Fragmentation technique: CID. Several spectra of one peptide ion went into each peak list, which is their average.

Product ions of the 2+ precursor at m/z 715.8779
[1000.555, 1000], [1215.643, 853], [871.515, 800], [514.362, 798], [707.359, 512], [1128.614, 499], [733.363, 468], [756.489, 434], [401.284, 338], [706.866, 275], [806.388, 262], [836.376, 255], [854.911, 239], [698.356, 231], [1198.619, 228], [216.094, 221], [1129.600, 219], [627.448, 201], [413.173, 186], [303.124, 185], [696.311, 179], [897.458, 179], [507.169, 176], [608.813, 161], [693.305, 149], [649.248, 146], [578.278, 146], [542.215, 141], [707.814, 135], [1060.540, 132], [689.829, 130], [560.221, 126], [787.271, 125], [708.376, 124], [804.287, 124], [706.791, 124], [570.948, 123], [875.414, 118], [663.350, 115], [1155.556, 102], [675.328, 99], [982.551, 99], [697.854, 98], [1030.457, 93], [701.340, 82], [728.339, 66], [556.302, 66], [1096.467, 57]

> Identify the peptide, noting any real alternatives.
SQSQEDEILLLR (99%)

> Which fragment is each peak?
| m/z | ion |
|---|---|
| 1000.555 | y8 |
| 1215.643 | y10 |
| 871.515 | y7 |
| 514.362 | y4 |
| 707.359 | precursor-NH3^2 |
| 1128.614 | y9 |
| 756.489 | y6 |
| 401.284 | y3 |
| 706.866 | precursor-H2O^2 |
| 1198.619 | y10-NH3 |
| 216.094 | b2 |
| 1129.600 | y9 isotope |
| 627.448 | y5 |
| 413.173 | b4-H2O |
| 303.124 | b3 |
| 542.215 | b5-H2O |
| 560.221 | b5 |
| 787.271 | b7-NH3 |
| 804.287 | b7 |
| 663.350 | y11-H2O^2 |
| 982.551 | y8-H2O |
| 1030.457 | b9 |
| 556.302 | y9-NH3^2 |

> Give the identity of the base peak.
At m/z 1000.555 the ion is y8, which denotes the last 8 residues (EDEILLLR), charge 1+.

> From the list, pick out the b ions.
b2, b3, b5, b7 and b9.

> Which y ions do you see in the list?
y3, y4, y5, y6, y7, y8, y9 and y10.

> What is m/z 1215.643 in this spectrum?
Identity of m/z 1215.643: y10 - the last 10 residues (SQEDEILLLR), charge 1+.